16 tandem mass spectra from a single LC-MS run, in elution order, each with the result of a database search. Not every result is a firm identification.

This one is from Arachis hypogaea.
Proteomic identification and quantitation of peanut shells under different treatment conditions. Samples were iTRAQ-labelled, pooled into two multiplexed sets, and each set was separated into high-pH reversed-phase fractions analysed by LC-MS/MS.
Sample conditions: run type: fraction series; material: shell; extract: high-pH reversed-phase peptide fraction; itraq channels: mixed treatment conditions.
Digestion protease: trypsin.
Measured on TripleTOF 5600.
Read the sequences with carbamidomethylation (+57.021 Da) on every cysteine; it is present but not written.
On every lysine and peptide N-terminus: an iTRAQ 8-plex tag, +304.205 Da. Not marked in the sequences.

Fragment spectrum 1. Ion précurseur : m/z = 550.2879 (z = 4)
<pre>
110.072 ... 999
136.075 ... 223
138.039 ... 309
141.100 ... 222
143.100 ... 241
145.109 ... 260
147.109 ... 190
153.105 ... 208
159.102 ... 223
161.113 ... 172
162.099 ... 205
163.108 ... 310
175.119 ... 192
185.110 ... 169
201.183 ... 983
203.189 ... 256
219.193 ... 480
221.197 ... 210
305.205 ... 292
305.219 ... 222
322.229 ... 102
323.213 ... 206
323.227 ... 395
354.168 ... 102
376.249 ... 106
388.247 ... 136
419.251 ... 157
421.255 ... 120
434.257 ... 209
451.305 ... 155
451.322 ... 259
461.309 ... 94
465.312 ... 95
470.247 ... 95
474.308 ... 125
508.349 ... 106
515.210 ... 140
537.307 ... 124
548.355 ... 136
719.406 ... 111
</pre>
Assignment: no confident match

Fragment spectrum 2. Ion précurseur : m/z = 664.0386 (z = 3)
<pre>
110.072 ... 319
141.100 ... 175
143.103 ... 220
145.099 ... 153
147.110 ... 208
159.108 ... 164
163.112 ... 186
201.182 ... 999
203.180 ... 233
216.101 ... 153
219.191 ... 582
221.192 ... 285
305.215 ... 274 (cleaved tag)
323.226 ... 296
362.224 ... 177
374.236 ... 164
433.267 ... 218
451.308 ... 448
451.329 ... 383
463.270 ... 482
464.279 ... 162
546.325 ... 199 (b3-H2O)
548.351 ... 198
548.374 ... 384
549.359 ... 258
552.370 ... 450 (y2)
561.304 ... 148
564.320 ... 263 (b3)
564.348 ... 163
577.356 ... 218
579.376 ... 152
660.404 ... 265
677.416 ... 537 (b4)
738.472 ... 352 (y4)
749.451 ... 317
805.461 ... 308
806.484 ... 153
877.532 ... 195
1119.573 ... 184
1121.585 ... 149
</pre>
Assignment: TGTLTTNQMSVTK [65%]

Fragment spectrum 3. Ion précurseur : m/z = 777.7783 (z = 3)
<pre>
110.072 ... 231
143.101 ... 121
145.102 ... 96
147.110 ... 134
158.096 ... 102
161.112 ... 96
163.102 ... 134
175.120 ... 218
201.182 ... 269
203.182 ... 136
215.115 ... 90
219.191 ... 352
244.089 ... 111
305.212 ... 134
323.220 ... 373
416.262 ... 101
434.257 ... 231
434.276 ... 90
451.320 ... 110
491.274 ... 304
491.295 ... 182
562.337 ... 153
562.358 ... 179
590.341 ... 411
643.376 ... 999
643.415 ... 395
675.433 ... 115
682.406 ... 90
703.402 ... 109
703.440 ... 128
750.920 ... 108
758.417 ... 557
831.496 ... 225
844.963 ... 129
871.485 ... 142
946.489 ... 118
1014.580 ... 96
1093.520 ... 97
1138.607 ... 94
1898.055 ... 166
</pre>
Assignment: unassigned

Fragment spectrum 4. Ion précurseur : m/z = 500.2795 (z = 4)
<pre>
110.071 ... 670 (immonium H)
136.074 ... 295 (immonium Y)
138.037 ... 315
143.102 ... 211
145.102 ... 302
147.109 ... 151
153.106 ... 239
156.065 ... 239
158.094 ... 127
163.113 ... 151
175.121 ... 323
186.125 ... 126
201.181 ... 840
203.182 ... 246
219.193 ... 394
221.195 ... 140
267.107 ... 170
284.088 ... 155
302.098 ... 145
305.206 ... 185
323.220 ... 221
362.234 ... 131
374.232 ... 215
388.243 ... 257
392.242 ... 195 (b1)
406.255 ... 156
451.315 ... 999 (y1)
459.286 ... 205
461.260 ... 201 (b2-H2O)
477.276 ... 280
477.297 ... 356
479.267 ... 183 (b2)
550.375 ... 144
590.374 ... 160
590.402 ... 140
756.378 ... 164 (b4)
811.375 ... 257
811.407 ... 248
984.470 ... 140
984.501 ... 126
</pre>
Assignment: SSYNVEHTLLVK [75%]

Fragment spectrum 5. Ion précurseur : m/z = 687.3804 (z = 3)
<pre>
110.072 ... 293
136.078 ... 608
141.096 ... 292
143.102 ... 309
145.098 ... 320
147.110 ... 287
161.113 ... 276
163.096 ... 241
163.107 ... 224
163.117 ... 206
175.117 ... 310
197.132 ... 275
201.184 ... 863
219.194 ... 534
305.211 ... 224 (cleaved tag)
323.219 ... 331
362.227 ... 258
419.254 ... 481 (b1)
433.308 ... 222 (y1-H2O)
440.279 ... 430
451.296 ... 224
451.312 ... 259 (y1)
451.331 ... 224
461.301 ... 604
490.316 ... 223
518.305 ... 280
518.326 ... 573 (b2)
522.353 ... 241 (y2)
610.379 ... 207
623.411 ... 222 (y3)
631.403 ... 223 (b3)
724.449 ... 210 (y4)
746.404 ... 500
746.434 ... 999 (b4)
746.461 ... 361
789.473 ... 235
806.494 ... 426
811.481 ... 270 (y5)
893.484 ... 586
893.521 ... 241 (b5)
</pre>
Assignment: NVIDFPSTASTTAK [99%]
Molecular formula: C77[13C]14H150N22[15N]2O29 | Share of listed intensity explained: 30%

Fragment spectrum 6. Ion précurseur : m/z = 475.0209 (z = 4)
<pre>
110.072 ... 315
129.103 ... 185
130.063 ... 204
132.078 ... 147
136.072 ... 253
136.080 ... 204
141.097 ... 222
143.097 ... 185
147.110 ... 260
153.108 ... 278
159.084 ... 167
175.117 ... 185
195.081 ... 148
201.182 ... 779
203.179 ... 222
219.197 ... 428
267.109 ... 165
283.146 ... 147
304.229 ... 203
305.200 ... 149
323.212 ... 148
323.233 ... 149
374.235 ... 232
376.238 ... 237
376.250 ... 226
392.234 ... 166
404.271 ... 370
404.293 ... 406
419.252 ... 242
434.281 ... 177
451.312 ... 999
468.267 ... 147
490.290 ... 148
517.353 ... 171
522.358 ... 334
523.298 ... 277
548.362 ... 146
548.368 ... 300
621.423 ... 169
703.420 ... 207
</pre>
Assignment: no reliable match

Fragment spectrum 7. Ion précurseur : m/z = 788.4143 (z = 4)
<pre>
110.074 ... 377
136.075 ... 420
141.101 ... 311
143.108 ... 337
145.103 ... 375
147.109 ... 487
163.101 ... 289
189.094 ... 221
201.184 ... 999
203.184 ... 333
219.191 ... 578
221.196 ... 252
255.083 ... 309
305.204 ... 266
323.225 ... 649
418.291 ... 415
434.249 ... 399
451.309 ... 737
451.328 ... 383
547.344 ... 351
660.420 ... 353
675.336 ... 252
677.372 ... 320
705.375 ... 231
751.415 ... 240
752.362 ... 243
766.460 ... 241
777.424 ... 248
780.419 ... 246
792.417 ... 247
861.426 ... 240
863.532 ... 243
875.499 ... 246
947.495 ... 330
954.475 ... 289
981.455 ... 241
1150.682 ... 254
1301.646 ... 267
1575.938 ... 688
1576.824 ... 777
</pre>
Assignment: no reliable match

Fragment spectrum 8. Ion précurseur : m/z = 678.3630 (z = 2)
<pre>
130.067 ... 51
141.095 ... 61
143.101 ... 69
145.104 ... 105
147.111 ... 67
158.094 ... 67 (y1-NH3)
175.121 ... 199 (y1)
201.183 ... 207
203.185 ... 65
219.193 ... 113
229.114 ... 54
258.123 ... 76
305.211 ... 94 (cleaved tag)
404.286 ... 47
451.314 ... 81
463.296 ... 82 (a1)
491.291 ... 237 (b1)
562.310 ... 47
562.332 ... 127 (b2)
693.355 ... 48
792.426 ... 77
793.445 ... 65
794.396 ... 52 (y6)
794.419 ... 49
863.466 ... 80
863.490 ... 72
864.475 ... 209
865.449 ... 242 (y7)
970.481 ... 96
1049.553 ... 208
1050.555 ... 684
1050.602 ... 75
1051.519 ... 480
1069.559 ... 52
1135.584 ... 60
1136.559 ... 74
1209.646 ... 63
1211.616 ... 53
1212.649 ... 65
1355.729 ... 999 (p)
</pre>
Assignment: WAFETLER [40%]

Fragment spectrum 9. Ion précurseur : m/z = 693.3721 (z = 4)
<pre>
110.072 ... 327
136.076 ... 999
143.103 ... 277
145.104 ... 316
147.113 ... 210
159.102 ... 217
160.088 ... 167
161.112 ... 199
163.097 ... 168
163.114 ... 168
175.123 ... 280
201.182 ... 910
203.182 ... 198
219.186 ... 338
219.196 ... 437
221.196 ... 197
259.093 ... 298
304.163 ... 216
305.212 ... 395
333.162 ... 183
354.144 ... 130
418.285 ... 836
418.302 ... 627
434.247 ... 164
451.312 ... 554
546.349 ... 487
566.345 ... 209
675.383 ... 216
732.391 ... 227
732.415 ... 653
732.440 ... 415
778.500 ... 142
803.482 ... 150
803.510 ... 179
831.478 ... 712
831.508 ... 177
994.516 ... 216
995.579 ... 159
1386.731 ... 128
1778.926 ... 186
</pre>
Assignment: unidentified

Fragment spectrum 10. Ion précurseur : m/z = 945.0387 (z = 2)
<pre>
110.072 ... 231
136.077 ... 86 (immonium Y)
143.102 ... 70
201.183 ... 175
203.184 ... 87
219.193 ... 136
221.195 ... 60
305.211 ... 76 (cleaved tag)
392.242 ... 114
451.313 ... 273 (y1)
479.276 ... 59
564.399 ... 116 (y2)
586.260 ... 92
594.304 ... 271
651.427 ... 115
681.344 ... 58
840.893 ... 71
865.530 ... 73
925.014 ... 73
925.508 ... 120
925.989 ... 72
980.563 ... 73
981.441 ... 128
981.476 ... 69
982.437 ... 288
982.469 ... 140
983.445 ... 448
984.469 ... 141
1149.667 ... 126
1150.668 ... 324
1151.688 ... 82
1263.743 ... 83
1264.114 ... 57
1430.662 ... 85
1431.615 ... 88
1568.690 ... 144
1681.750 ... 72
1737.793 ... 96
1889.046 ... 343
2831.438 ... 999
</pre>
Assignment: GYEAAFGPIDLK [40%]; alternatively SSEYVNDIIIK [15%]
Another sequence also explains some of the peaks.

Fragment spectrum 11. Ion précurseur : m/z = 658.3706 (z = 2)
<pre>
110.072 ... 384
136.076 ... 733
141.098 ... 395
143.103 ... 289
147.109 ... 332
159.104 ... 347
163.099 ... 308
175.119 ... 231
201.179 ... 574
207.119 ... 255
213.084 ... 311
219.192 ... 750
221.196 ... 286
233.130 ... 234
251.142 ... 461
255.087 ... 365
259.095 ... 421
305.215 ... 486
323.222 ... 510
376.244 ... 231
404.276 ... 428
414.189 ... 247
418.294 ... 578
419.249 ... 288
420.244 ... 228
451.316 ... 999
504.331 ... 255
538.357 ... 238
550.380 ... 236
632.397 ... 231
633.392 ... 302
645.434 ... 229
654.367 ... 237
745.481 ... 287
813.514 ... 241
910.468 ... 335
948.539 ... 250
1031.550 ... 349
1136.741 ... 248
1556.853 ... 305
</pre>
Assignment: unidentified

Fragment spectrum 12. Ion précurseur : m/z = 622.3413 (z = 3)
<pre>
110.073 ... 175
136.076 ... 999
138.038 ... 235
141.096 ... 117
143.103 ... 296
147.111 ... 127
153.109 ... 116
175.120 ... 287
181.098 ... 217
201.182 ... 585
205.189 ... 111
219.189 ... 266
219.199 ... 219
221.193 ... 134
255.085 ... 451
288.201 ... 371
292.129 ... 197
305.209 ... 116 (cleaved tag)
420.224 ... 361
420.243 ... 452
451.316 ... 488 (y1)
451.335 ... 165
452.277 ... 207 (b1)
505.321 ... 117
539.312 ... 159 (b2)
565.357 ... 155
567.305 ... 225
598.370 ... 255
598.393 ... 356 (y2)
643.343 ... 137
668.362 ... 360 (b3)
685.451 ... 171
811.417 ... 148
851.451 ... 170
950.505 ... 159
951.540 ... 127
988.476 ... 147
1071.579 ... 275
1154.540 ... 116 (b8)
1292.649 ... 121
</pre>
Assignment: FSELSGNDIFK [85%]
Molecular formula: C71[13C]14H133N19[15N]2O25 | Share of listed intensity explained: 18%

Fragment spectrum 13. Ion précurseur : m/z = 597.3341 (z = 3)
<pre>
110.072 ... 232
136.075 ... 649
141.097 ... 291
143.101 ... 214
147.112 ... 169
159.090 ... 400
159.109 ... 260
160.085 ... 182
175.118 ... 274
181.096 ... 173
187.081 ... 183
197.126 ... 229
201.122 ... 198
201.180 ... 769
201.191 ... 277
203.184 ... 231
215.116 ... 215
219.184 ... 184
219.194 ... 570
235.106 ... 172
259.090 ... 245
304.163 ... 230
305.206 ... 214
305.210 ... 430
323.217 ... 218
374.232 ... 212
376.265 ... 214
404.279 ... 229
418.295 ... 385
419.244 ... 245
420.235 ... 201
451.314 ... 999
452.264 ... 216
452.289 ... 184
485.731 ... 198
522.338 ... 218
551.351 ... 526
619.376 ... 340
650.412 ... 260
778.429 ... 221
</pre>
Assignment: unidentified

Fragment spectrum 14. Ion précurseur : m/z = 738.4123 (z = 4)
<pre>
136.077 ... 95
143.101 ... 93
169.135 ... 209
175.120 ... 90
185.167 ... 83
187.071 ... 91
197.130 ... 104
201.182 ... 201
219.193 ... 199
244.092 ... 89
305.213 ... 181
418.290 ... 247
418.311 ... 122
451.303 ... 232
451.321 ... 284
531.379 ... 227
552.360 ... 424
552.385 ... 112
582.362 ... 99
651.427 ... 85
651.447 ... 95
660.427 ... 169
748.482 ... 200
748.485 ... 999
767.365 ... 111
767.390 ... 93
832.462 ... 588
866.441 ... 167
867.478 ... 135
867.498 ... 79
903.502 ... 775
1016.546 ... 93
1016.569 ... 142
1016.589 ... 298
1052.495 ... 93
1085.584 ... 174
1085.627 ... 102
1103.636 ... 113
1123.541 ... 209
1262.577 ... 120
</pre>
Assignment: unidentified

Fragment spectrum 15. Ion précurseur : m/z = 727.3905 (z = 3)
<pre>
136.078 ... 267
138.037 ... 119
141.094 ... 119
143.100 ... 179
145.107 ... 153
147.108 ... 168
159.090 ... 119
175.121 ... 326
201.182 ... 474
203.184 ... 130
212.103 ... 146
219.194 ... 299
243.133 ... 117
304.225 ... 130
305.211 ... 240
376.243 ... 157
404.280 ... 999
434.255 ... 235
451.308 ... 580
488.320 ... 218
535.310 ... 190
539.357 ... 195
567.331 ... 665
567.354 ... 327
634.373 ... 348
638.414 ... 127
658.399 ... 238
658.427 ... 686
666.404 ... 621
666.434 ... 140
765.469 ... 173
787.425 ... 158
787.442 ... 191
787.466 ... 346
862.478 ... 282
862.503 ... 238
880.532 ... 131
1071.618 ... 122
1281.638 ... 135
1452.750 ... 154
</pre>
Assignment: unknown

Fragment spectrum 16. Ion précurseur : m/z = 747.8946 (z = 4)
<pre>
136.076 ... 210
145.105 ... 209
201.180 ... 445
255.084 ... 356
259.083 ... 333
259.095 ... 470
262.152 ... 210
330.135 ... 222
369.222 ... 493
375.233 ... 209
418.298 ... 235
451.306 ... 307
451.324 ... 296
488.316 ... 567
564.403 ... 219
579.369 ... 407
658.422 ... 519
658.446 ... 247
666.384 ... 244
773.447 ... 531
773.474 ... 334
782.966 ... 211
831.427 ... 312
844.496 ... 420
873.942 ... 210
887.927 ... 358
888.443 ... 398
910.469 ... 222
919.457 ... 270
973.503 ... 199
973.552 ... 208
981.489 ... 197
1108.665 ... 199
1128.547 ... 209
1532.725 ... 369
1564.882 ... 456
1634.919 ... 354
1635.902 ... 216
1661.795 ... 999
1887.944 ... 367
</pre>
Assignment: none found